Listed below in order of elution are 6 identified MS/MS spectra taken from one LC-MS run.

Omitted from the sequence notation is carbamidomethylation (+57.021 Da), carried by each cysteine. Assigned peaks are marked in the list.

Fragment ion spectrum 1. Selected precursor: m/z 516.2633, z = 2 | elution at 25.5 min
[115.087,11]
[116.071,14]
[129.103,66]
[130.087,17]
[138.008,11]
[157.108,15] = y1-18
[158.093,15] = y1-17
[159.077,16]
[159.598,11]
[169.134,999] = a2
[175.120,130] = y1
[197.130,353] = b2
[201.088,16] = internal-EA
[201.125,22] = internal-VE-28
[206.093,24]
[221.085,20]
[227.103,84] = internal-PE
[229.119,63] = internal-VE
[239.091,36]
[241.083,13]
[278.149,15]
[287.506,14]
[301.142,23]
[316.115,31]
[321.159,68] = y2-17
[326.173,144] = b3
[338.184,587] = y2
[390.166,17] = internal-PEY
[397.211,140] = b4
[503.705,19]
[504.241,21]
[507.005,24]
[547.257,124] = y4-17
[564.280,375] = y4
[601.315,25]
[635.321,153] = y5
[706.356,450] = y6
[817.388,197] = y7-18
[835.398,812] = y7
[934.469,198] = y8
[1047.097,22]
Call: PVEAAPEYR [0.99]
Error: +3.6 ppm
Precursor neutral mass: 1030.512 Da
Order not fixed by the main ion series: P6-E7

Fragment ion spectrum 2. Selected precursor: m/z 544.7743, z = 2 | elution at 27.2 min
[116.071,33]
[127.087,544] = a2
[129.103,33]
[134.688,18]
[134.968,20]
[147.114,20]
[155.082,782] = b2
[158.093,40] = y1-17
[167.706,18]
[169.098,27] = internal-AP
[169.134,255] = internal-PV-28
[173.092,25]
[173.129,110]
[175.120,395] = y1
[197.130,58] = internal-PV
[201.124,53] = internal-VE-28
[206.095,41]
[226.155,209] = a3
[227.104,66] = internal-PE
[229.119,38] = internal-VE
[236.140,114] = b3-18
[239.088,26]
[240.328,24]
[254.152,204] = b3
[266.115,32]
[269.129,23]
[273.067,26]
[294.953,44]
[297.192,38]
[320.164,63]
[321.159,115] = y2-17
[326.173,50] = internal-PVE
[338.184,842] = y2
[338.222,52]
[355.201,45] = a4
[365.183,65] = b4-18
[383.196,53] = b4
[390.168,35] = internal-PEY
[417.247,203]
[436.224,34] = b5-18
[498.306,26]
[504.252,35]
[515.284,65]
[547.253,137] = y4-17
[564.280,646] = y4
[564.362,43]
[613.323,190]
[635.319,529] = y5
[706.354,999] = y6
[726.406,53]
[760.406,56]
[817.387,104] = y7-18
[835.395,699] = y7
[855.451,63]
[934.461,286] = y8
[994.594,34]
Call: GPVEAAPEYR [0.99]
Error: +3.9 ppm
Precursor neutral mass: 1087.534 Da
Order not fixed by the main ion series: G1-P2, P7-E8

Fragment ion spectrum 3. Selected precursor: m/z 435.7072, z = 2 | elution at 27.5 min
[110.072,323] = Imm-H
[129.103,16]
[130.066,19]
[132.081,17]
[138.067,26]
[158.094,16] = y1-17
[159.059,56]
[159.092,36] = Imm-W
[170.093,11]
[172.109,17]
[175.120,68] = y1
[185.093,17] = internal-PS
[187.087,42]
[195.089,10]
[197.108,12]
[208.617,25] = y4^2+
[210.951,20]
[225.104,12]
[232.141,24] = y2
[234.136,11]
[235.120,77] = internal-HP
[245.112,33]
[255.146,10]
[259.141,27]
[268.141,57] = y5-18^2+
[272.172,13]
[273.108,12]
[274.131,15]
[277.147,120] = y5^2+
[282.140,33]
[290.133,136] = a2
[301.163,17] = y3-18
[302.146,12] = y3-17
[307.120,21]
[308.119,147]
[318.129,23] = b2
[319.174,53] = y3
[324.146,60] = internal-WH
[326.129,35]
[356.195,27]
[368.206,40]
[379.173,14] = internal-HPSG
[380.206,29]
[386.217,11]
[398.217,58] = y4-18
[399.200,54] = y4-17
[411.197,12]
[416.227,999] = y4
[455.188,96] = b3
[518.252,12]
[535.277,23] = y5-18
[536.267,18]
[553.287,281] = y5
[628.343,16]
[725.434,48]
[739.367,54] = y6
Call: MWHPSGR [0.99]
Error: +3.7 ppm
Precursor neutral mass: 869.400 Da
Order not fixed by the main ion series: none

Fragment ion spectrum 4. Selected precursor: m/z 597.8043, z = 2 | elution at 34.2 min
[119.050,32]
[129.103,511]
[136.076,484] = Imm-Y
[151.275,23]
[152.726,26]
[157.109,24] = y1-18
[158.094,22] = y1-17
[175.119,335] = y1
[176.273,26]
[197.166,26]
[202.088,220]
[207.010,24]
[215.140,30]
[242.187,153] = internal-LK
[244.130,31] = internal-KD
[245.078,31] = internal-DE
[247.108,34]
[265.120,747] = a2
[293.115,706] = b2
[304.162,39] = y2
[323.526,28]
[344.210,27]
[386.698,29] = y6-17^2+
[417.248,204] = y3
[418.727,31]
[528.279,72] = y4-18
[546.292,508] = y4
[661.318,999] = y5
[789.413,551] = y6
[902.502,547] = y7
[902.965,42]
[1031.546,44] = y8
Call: YELKDEIER [0.99]
Error: +1.0 ppm
Precursor neutral mass: 1193.594 Da
Order not fixed by the main ion series: none

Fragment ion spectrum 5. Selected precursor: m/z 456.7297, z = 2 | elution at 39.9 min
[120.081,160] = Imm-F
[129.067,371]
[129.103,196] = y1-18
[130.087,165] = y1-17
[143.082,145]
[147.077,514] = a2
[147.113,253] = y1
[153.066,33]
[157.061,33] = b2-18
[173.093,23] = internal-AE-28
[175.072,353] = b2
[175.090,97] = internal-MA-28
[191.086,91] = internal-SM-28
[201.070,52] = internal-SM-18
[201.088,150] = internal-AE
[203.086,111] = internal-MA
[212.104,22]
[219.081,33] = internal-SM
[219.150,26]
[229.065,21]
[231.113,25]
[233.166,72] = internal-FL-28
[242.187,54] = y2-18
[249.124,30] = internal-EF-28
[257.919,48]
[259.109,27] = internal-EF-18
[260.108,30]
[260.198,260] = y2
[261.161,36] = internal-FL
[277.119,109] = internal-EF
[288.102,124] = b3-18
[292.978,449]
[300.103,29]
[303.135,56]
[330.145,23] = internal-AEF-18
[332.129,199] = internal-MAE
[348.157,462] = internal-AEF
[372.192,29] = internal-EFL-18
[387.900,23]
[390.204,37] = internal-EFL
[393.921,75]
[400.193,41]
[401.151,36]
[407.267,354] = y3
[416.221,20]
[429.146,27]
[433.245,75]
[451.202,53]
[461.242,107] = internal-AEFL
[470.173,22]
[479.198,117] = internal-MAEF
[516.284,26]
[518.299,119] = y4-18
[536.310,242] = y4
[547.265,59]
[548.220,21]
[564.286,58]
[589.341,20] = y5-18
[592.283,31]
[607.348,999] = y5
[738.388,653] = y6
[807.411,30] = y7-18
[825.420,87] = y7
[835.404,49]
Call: SSMAEFLK [0.99]
Error: +2.8 ppm
Precursor neutral mass: 911.445 Da
Order not fixed by the main ion series: none

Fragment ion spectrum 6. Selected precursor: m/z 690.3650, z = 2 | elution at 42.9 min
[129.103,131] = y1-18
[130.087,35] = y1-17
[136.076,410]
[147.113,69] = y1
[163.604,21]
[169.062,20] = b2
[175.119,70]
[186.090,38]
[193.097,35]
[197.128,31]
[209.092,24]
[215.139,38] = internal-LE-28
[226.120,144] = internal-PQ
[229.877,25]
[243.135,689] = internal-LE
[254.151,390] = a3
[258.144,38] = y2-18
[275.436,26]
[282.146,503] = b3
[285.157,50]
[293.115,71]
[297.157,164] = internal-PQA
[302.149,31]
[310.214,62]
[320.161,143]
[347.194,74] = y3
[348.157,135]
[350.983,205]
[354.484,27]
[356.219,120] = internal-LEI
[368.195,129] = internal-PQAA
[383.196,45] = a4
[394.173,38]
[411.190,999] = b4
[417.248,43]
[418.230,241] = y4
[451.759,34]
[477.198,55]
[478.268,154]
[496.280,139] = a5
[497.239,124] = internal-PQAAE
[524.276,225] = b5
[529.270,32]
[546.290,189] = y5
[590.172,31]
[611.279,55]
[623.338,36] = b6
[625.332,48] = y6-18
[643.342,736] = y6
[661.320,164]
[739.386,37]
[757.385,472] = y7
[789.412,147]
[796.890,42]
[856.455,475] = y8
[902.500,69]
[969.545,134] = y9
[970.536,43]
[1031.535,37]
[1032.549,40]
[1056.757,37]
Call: [-17.0265]-QGLEIVNPQAAEK [0.99]
Error: +4.5 ppm
Precursor neutral mass: 1378.715 Da
Order not fixed by the main ion series: Q1-G2, A11-E12

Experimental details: Species: Homo sapiens. The spectra were recorded with HCD fragmentation.